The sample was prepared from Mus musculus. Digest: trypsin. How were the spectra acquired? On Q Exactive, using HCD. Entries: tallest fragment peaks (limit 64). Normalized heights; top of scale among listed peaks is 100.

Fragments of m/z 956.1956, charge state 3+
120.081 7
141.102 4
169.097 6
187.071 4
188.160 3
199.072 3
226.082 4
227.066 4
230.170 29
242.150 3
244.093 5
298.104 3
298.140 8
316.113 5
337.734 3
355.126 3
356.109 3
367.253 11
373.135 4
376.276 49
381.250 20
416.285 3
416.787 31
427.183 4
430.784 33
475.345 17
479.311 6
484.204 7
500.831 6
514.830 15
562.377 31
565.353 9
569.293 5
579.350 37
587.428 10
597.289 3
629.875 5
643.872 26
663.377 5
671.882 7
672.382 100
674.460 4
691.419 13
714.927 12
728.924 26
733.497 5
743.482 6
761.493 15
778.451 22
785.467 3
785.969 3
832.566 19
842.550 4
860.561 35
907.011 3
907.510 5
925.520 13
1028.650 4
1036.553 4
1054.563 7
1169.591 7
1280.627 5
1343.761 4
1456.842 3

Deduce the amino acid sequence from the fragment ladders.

The precursor at m/z 956.1956, charge 3+, has a neutral mass of 2865.565 Da.

y series, read from the C-terminus, beginning at water plus a proton (19.018):
y1 376.276: +357.258 = K(+229.16)
y2 475.345: +99.069 = V
y3 562.377: +87.032 = S
y4 691.419: +129.042 = E
y5 778.451: +87.032 = S
y6 925.520: +147.069 = F
y7 1054.563: +129.043 = E
y8 1169.591: +115.028 = D
Going from the last y ion to the whole peptide (MH+): 1696.98 = a gap that this step does not resolve

b series from the N-terminal end, starting value H+ (1.007):
b1 587.428: +586.421 = K(+229.16) with the terminal +229.16
b2 674.460: +87.032 = S
b3 761.493: +87.033 = S
b4 860.561: +99.068 = V
b6 1028.650: +168.089 = maybe A + P; order not shown
b ion 1343.761: +315.111 = maybe E + W; order not shown
b ion 1456.842: +113.081 = L/I

Given the precursor mass, the b ion at 1456.842 and the y ion at 1169.591 break bonds that are 241.15 apart: maybe L/I + Q; order not shown

The steps fix (+229.16)-K(+229.16)SSV[168.089][315.111]L[241.15]DEFSESVK(+229.16), where a mass stands for residues that they leave open. L is written for L/I.

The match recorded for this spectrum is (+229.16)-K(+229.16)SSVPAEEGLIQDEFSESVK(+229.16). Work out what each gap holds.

PA weighs 168.090, for the gap of 168.089.
EEG weighs 315.107, for the gap of 315.111.
IQ weighs 241.143, for the gap of 241.15.
Calculated mass 2865.558 Da; observed 2865.565 Da.

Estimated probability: 0.99
Interpreted peaks: [(376.276, "y1"), (475.345, "y2"), (562.377, "y3"), (691.419, "y4"), (778.451, "y5"), (925.520, "y6"), (1054.563, "y7"), (1169.591, "y8"), (587.428, "b1"), (674.460, "b2"), (337.734, "b2++"), (761.493, "b3"), (381.250, "b3++"), (860.561, "b4"), (430.784, "b4++"), (479.311, "b5++"), (1028.650, "b6"), (514.830, "b6++"), (579.350, "b7++"), (643.872, "b8++"), (1343.761, "b9"), (672.382, "b9++"), (1456.842, "b10"), (728.924, "b10++"), (785.467, "b11++"), (907.011, "b13++"), (907.510, "y6-H2O"), (1036.553, "y7-H2O"), (1280.627, "y9-NH3"), (743.482, "b3-H2O"), (842.550, "b4-H2O"), (663.377, "b9-H2O++"), (733.497, "a3"), (832.566, "a4"), (141.102, "PA-CO internal"), (169.097, "PA internal"), (187.071, "EG internal"), (242.150, "IQ internal"), (244.093, "QD internal"), (298.104, "EEG-H2O internal"), (298.140, "PAE internal"), (316.113, "EEG internal"), (355.126, "QDE-H2O internal"), (373.135, "QDE internal"), (427.183, "PAEE internal"), (484.204, "PAEEG internal"), (597.289, "PAEEGL internal"), (120.081, "imm F"), (230.170, "tag ion"), (785.969, "b11++ iso1")]